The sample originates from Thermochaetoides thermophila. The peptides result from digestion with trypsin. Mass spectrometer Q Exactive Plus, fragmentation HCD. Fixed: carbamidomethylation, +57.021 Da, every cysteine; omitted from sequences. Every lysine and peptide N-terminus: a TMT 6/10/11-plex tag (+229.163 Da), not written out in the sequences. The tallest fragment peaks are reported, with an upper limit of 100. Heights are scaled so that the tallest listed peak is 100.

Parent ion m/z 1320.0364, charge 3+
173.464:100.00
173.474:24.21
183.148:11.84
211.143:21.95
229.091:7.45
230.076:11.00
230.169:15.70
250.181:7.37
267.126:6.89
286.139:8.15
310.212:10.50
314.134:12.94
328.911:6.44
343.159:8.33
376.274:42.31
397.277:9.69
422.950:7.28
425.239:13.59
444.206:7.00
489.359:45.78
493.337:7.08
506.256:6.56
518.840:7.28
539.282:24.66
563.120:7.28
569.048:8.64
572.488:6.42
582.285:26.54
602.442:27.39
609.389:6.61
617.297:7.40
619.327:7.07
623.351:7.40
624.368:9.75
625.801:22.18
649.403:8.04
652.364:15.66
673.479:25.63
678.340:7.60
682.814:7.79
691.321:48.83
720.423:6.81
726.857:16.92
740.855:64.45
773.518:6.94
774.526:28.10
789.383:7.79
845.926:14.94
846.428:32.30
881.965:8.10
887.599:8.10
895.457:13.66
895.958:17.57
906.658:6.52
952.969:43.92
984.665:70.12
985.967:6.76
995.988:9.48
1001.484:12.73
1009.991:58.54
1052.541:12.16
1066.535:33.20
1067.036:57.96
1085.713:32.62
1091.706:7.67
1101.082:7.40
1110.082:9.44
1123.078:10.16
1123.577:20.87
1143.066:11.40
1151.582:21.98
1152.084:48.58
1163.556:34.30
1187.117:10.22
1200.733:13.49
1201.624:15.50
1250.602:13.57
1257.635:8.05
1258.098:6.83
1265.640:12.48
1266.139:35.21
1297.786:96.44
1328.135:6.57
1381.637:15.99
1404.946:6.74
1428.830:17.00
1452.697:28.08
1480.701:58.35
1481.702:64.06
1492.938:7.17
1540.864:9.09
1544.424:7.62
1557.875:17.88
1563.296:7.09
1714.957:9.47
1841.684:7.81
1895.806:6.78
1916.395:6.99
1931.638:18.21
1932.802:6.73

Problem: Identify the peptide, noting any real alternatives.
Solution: FRGESGANDSMVPLVDNLLGVEMPDTPLTAILK
Estimated confidence: near certain, 99%
Next best: none

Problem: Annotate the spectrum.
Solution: int. PL-CO at 183.148 | int. PL at 211.143 | int. ND at 230.076 | intact tag at 230.169 | int. GVE at 286.139 | int. VPL at 310.212 | int. PDT at 314.134 | int. DNL at 343.159 | y1+ at 376.274 | int. PLVD at 425.239 | y2+ at 489.359 | int. PLVDN at 539.282 | b9++ at 582.285 | y3+ at 602.442 | b10++ at 625.801 | y10++ at 649.403 | int. PLVDNL at 652.364 | y4+ at 673.479 | b11-NH3++ at 682.814 | b11++ at 691.321 | b12++ at 740.855 | y5+ at 774.526 | b13++ at 789.383 | b14++ at 845.926 | b6-NH3+ at 846.428 | b15++ at 895.457 | b15++ M+1 at 895.958 | b16++ at 952.969 | y7+ at 984.665 | b17-NH3++ at 1001.484 | b17++ at 1009.991 | b18++ at 1066.535 | b18++ M+1 at 1067.036 | y8+ at 1085.713 | b19++ at 1123.078 | b19++ M+1 at 1123.577 | b20-NH3++ at 1143.066 | b20++ at 1151.582 | b20++ M+1 at 1152.084 | b9+ at 1163.556 | y9+ at 1200.733 | b10+ at 1250.602 | b22++ at 1265.640 | b22++ M+1 at 1266.139 | y10+ at 1297.786 | b11+ at 1381.637 | y11+ at 1428.830 | b12+ at 1480.701 | b12+ M+1 at 1481.702 | y12+ at 1557.875

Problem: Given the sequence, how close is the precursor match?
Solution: Since the calculated m/z is 1320.0405, the error works out to -3.1 ppm.

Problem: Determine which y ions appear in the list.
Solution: y1, y2, y3, y4, y5, y7, y8, y9, y10, y11 and y12.

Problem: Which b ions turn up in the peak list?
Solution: b9, b10, b11, b12, b13, b14, b15, b16, b17, b18, b19, b20 and b22.

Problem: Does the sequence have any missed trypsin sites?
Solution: The missed-cleavage count is 1, with no cut after R2.